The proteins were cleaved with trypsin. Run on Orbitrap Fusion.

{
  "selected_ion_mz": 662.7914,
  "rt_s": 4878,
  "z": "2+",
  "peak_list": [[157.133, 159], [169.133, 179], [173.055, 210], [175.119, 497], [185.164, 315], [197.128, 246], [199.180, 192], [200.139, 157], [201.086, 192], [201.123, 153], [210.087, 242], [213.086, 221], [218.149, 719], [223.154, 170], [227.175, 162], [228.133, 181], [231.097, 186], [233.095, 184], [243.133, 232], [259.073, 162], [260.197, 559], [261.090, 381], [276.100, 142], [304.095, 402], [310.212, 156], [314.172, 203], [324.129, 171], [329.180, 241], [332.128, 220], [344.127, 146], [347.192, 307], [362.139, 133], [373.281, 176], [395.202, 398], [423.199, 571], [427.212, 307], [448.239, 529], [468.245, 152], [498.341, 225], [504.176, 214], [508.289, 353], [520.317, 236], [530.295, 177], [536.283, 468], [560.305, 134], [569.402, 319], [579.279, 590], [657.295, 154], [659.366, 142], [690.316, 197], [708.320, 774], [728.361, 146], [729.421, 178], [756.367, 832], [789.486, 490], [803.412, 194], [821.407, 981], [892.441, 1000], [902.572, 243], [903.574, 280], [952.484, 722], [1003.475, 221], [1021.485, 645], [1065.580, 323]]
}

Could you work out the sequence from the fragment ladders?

Neutral precursor mass: 1323.568 Da, from m/z 662.7914 at charge 2+.

y ladder (C-terminus first), start = water + proton (19.018):
y2 218.149: +199.131 = a gap that fits A + K (order open)
y3 347.192: +129.043 = E
y4 448.239: +101.047 = T
y5 579.279: +131.040 = M
y6 708.320: +129.041 = E
y7 821.407: +113.087 = L/I
y8 892.441: +71.034 = A
y9 1021.485: +129.044 = E
Subtracting the last y ion from MH+: 303.09 = an open gap

For the b series, read from the N-terminus and start from a proton (1.007):
b2 173.055: +172.048 = a gap that fits D + G (order open)
b3 304.095: +131.040 = M
b5 504.176: +200.081 = a gap that fits A + E (order open)

From these steps alone: <172.048>MEALEMTE<199.131>. Read L as L or I.

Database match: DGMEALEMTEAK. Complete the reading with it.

172.048: DG, 172.048 by calculation
199.131: AK, 199.132 by calculation
The whole peptide comes to 1323.569 Da, against 1323.568 measured.

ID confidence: secure
Explained peaks: 892.44 = y8 | 821.41 = y7 | 708.32 = y6 | 218.15 = y2 | 1021.49 = y9 | 579.28 = y5 | 448.24 = y4 | 304.10 = b3 | 347.19 = y3 | 329.18 = y3-H2O | 1003.48 = y9-H2O | 332.13 = int MEA | 504.18 = b5 | 173.06 = b2 | 314.17 = int EAL | 690.32 = y6-H2O | 200.14 = y2-H2O | 201.12 = y2-NH3 | 344.13 = int EMT-H2O | 276.10 = a3 | 362.14 = int EMT
Probable co-eluting peptide: VGEHIGYPVIIK, 2+, precursor 662.88. Ions: 260.20 = y2 | 373.28 = y3 | 423.20 = b4 | 536.28 = b5 | 569.40 = y5 | 756.37 = b7 | 789.49 = y7 | 902.57 = y8 | 952.48 = b9